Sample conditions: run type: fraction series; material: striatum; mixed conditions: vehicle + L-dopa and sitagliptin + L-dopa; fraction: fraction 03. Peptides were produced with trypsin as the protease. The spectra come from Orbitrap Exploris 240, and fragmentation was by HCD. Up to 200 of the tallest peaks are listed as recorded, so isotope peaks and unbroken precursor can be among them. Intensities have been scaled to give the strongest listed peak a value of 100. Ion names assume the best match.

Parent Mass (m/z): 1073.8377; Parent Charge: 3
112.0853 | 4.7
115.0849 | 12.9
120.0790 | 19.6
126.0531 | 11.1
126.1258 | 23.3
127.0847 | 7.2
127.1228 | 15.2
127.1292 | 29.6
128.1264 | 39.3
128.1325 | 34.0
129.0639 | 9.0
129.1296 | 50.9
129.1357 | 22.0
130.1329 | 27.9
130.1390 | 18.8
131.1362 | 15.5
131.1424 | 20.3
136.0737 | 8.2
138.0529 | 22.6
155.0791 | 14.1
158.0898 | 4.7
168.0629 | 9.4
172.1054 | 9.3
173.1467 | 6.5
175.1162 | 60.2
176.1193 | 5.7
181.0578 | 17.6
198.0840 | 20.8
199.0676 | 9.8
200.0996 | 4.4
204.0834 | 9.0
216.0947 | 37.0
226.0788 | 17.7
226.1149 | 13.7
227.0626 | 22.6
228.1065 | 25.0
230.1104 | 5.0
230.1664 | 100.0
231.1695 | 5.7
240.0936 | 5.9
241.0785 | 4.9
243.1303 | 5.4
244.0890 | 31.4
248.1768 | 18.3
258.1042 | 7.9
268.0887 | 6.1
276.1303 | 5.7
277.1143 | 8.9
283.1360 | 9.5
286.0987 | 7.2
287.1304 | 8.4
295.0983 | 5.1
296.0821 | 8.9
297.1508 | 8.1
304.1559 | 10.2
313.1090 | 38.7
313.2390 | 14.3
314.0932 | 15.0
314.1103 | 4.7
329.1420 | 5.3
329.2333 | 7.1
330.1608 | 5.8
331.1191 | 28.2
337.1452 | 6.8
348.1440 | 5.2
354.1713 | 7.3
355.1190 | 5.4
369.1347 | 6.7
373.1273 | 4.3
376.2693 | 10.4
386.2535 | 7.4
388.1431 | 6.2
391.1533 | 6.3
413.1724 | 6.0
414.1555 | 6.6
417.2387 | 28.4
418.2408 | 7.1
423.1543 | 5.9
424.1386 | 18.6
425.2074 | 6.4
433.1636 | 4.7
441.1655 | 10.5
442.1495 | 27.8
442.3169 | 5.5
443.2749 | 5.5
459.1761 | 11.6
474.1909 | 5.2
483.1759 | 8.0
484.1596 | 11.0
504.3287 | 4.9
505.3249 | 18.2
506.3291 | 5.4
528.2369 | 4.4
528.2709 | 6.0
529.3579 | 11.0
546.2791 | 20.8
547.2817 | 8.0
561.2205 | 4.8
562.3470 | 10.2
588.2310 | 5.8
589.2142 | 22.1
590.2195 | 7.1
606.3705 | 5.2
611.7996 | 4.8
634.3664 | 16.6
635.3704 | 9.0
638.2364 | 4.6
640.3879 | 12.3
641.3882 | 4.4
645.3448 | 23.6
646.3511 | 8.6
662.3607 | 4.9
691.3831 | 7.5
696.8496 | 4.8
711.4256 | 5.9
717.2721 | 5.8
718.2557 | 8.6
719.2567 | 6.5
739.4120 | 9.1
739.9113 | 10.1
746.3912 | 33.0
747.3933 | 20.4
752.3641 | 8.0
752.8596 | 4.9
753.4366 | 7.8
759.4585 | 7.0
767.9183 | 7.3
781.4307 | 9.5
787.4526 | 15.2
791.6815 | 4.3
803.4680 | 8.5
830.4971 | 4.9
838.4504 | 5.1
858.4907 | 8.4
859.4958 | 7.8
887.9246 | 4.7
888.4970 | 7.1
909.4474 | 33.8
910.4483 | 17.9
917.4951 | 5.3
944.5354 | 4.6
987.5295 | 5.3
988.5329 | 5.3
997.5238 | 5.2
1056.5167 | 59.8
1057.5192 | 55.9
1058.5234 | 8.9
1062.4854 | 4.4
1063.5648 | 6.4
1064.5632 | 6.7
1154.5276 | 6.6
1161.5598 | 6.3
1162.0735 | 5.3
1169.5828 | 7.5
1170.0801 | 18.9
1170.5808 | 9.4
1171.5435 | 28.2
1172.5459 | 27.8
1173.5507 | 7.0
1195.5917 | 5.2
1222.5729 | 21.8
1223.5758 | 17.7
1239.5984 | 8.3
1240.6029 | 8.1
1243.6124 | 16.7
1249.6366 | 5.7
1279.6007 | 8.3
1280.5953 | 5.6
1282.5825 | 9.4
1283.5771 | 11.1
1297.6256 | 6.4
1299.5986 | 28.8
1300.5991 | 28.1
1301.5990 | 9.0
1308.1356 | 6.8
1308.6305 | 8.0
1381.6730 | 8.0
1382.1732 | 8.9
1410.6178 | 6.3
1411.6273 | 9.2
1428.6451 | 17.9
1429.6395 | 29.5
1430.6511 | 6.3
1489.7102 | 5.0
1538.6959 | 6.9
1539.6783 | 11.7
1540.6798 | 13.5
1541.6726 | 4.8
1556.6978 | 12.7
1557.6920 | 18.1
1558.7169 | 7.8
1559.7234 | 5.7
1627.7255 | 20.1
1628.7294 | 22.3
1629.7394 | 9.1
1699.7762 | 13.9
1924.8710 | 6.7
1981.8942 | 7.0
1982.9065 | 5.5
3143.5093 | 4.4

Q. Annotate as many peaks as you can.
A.
ion	m/z
y1 +R	175.1162
y2 +E	304.1559
y3 +L	417.2387
y4 +E	546.2791
y5 +V	645.3448
y6 +T	746.3912
y7 +Y	909.4474
y8 +F	1056.5167
y9 +D	1171.5435
y10 +Q	1299.5986
y11 +E	1428.6451
y12 +Q	1556.6978
y13 +A	1627.7255
y18 2+	1169.5828
b2 +QD	244.0890
b3 +S	331.1191
b4 +Q	459.1761
b8	1239.5984
y1-NH3	158.0898
y2-NH3	287.1304
y4-H2O	528.2709
y9-NH3	1154.5276
y10-NH3	1282.5825
y11-H2O	1410.6178
y12-H2O	1538.6959
y12-NH3	1539.6783
b2-H2O	226.0788
b2-NH3	227.0626
b3-H2O	313.1090
b3-NH3	314.0932
b4-H2O	441.1655
b4-NH3	442.1495
b5-H2O	588.2310
b5-NH3	589.2142
b6-H2O	717.2721
b6-NH3	718.2557
b8-NH3	1222.5729
b9-NH3	1279.6007
b11-H2O 2+	752.3641
b14-NH3 2+	887.9246
a2	216.0947
internal GP-CO	127.0847
internal GP	155.0791
internal QA-CO	172.1054
internal QA	200.0996
internal PQ	226.1149
internal QE-CO	230.1104
internal QE-H2O	240.0936
internal EL	243.1303
internal QE	258.1042
internal QF	276.1303
internal FE	277.1143
internal GPQ	283.1360
internal PQA	297.1508
internal AQE	329.1420
internal TVE	330.1608
internal GPQA	354.1713
internal EQD-H2O	355.1190
internal EQD	373.1273
internal QDF	391.1533
internal FK(+229.16)	505.3249
internal FK(+229.16)G	562.3470
internal EFK(+229.16)	634.3664
internal K(+229.16)GPQ	640.3879
internal EFK(+229.16)G	691.3831
internal FEFK(+229.16)	781.4307
immonium R-NH3	112.0853
immonium F	120.0790
immonium Y	136.0737
intact tag	230.1664
reporter	126.1258
reporter	127.1228
reporter	127.1292
reporter	128.1264
reporter	128.1325
reporter	129.1296
reporter	129.1357
reporter	130.1329
reporter	130.1390
reporter	131.1362
reporter	131.1424
y1 isotope	176.1193
intact tag isotope	231.1695
b3-H2O isotope	314.1103
y3 isotope	418.2408
internal FK(+229.16) isotope	506.3291
y4 isotope	547.2817
b5-NH3 isotope	590.2195
internal EFK(+229.16) isotope	635.3704
internal K(+229.16)GPQ isotope	641.3882
y5 isotope	646.3511
b6-NH3 isotope	719.2567
y6 isotope	747.3933
b11-H2O 2+ isotope	752.8596
y7 isotope	910.4483
y8 isotope	1057.5192
y8 2nd isotope	1058.5234
y18 2+ isotope	1170.0801
y18 2+ 2nd isotope	1170.5808
y9 isotope	1172.5459
y9 2nd isotope	1173.5507
b8-NH3 isotope	1223.5758
b8 isotope	1240.6029
b9-NH3 isotope	1280.5953
y10-NH3 isotope	1283.5771
y10 isotope	1300.5991
y10 2nd isotope	1301.5990
y11-H2O isotope	1411.6273
y11 isotope	1429.6395
y11 2nd isotope	1430.6511
y12-NH3 isotope	1540.6798
y12-NH3 2nd isotope	1541.6726
y12 isotope	1557.6920
y13 isotope	1628.7294
y13 2nd isotope	1629.7394

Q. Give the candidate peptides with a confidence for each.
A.
* QDSQFEFK(+229.16)GPQAAQEQDFYTVELER (99%)